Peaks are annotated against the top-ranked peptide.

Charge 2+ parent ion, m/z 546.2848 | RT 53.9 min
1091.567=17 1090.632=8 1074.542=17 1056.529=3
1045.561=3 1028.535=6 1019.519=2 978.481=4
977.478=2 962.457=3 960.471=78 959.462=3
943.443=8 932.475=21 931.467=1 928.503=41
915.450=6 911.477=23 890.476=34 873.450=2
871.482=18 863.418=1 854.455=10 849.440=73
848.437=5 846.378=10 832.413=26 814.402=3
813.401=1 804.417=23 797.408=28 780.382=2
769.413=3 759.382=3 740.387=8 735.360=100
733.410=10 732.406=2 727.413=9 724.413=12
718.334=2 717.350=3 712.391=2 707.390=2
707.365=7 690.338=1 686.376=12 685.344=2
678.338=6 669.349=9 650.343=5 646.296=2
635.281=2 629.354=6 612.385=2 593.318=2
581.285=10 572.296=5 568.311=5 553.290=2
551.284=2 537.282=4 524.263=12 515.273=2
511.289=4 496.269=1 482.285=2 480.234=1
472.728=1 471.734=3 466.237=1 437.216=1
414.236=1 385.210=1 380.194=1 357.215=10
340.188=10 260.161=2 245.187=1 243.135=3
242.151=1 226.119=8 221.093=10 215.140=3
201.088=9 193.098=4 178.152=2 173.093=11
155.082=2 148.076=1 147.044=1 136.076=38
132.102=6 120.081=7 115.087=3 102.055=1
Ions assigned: 132.10 is y1 +L; 260.16 is y2 +Q; 357.22 is y3 +P; 414.24 is y4 +G; 511.29 is y5 +P; 568.31 is y6 +G; 724.41 is y7 +R; 871.48 is y8 +F; 928.50 is y9 +G; 221.09 is b2 +YG; 524.26 is b4 +FR; 581.29 is b5 +G; 678.34 is b6 +P; 735.36 is b7 +G; 832.41 is b8 +P; 960.47 is b9 +Q; 242.15 is y2-H2O; 243.14 is y2-NH3; 340.19 is y3-NH3; 551.28 is y6-NH3; 707.39 is y7-NH3; 854.46 is y8-NH3; 911.48 is y9-NH3; 717.35 is b7-H2O; 718.33 is b7-NH3; 814.40 is b8-H2O; 943.44 is b9-NH3; 471.73 is b9-H2O++; 193.10 is a2; 496.27 is a4; 553.29 is a5; 650.34 is a6; 707.37 is a7; 804.42 is a8; 932.48 is a9; 537.28 is precursor-H2O++; 1091.57 is precursor; 155.08 is internal-GP; 226.12 is internal-PQ; 380.19 is internal-PGPQ; 120.08 is imm. F; 136.08 is imm. Y
Proposed peptide: YGFRGPGPQL - confident
Calculated monoisotopic mass: 1090.5560 Da | Mass error: -0.9 ppm | Matched intensity: 62% | Backbone bonds with an ion: 9 of 9 | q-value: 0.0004 | Protein match: Chromogranin-A (CHGA, P10645) | Residues: 381-390 | Protein's organism: Homo sapiens | Neutral mass: 1090.555 Da | Order not shown by the fragments: none

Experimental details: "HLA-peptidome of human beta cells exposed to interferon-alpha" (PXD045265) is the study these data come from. Taxonomy: Homo sapiens. The experiment did not involve protease digestion of the sample. Instrument | Q Exactive HF.